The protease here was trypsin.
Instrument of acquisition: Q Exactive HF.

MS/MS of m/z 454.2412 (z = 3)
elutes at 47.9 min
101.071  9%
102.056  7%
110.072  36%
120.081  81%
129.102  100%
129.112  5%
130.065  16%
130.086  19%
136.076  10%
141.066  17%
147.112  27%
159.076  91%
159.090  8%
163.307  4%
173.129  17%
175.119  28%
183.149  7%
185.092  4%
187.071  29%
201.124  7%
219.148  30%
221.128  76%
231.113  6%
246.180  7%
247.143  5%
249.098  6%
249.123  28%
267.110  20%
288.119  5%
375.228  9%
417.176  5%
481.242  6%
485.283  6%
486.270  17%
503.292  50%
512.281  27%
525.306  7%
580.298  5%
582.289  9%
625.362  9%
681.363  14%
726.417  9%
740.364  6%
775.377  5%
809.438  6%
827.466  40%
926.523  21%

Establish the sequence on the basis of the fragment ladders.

From precursor m/z 454.2412 and charge 3+, the neutral mass comes to 1359.702 Da.

y series read C-terminus first; origin at water plus a proton (19.018):
y1 147.112: +128.094 = K
y2 246.180: +99.068 = V
y3 375.228: +129.048 = E
y4 512.281: +137.053 = H
y5 625.362: +113.081 = L/I
y6 726.417: +101.055 = T
y7 827.466: +101.049 = T
y8 926.523: +99.057 = V
Mass difference, last y ion to MH+: 434.19 = a gap, not read here

Start at 1.007 (a proton) and follow the b series from the N-terminus:
b ion 187.071: +186.064 = perhaps W, or A + D, or E + G (order unknown)
b ion 288.119: +101.048 = T

Across the two ladders, b 288.119 to the complement of y 926.523: 147.07 = F

Sequence with mass gaps: [186.064]TFVTTLHEVK. Each L may be isoleucine.

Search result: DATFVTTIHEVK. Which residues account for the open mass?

DA accounts for the 186.064 gap (calc. 186.064).
Peptide mass: 1359.703 Da (calculated).

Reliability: confident
Explained peaks:
102.056 immonium E
110.072 immonium H
120.081 immonium F
129.102 y1-H2O+
130.086 y1-NH3+
147.112 y1+
159.076 a2+
173.129 internal VT-CO
187.071 b2+
201.124 internal VT
219.148 internal FV-CO
221.128 internal TF-CO
231.113 internal TF-H2O
246.180 y2+
247.143 internal FV
249.098 internal HE-H2O
249.123 internal TF
267.110 internal HE
288.119 b3+
375.228 y3+
417.176 b4-H2O+
481.242 internal TIHE
512.281 y4+
625.362 y5+
726.417 y6+
809.438 y7-H2O+
827.466 y7+
926.523 y8+